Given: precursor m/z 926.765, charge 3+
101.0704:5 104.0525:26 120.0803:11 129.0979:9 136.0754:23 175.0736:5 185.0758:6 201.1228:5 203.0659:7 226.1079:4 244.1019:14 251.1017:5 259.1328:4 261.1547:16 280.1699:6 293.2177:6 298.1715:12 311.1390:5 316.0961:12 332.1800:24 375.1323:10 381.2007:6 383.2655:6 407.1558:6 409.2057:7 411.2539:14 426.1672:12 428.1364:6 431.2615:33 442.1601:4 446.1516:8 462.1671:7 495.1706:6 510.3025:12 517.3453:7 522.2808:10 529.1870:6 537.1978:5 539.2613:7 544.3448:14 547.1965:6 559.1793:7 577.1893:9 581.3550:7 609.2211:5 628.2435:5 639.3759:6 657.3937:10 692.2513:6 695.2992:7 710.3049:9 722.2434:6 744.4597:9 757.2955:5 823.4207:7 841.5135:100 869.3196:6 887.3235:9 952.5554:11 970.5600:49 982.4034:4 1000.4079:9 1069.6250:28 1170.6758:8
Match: DSMQDYFLYTDDNTVEPSLIVANK
Confidence: 0.99
PTMs: none; Molecular formula: C122H184N28O44S; Calculated mass: 2777.2742 Da; Matched intensity: 63%; Cleavages seen: 13 of 23; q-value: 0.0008
Peak assignments: 101.0704 is Q immonium | 104.0525 is M immonium | 120.0803 is F immonium | 136.0754 is Y immonium | 175.0736 is a2 | 201.1228 is internal TV | 203.0659 is b2 | 261.1547 is y2 | 311.1390 is internal YF | 316.0961 is b3-H2O | 375.1323 is internal MQD | 407.1558 is internal QDY | 426.1672 is internal DYF | 431.2615 is y4 | 446.1516 is internal TDDN | 462.1671 is b4 | 495.1706 is internal YTDD | 544.3448 is y5 | 559.1793 is b5-H2O | 577.1893 is b5 | 722.2434 is b6-H2O | 744.4597 is y7 | 841.5135 is y8 | 869.3196 is b7-H2O | 887.3235 is b7 | 970.5600 is y9 | 982.4034 is b8-H2O | 1000.4079 is b8 | 1069.6250 is y10 | 1170.6758 is y11

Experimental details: Protein cleavage by trypsin.